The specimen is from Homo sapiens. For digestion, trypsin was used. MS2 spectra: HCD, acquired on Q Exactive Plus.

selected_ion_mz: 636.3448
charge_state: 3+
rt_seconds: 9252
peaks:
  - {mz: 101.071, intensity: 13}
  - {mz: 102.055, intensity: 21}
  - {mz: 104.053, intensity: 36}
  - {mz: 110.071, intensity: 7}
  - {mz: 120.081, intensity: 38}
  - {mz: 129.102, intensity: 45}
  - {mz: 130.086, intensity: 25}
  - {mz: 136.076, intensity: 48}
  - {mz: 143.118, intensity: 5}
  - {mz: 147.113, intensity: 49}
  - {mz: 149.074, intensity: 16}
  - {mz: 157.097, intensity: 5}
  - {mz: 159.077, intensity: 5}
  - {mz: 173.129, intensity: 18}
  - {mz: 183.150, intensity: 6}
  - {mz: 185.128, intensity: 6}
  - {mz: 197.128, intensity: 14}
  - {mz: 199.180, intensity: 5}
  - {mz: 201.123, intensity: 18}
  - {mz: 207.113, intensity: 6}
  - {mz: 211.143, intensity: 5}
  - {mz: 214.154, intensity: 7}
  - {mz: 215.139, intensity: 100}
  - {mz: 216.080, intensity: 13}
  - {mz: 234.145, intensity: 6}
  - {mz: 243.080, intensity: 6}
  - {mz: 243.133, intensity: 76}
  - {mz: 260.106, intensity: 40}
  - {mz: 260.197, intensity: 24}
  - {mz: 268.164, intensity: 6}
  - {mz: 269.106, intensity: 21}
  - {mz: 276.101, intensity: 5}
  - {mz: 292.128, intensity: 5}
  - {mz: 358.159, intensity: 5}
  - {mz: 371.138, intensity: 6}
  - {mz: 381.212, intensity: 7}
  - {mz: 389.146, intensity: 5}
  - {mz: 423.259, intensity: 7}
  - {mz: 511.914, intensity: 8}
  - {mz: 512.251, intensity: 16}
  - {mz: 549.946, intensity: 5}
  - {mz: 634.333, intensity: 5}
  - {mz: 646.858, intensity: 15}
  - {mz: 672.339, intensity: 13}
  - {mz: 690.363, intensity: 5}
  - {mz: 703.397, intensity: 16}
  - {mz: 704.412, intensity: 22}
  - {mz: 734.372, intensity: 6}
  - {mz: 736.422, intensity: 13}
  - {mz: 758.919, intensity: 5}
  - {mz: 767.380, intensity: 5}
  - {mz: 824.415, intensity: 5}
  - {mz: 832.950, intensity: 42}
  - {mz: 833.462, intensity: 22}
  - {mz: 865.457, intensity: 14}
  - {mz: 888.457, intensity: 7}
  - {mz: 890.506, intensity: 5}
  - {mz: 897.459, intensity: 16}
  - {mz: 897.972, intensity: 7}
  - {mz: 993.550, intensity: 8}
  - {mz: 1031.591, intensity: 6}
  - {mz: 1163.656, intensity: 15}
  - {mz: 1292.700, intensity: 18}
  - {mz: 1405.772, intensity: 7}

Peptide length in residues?
It has 16 residues.

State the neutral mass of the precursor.
In daltons, 1906.013, from (m/z − 1.00728) × 3.

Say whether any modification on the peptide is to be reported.
No modifications to list.

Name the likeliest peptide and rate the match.
* LEMQIEGLKEELAYLK, 99%

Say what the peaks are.
m/z 101.071: Imm-Q
m/z 102.055: Imm-E
m/z 104.053: Imm-M
m/z 129.102: y1-H2O
m/z 130.086: y1-NH3
m/z 136.076: Imm-Y
m/z 147.113: y1
m/z 185.128: internal LA
m/z 215.139: a2
m/z 243.133: b2
m/z 260.106: internal MQ
m/z 260.197: y2
m/z 371.138: internal EMQ-H2O
m/z 389.146: internal EMQ
m/z 423.259: y3
m/z 646.858: y11^2
m/z 703.397: y12^2
m/z 734.372: b13-NH3^2
m/z 736.422: y6
m/z 758.919: y13-NH3^2
m/z 824.415: b14^2
m/z 832.950: y14^2
m/z 865.457: y7
m/z 888.457: y15-H2O^2
m/z 897.459: y15^2
m/z 993.550: y8
m/z 1163.656: y10
m/z 1292.700: y11
m/z 1405.772: y12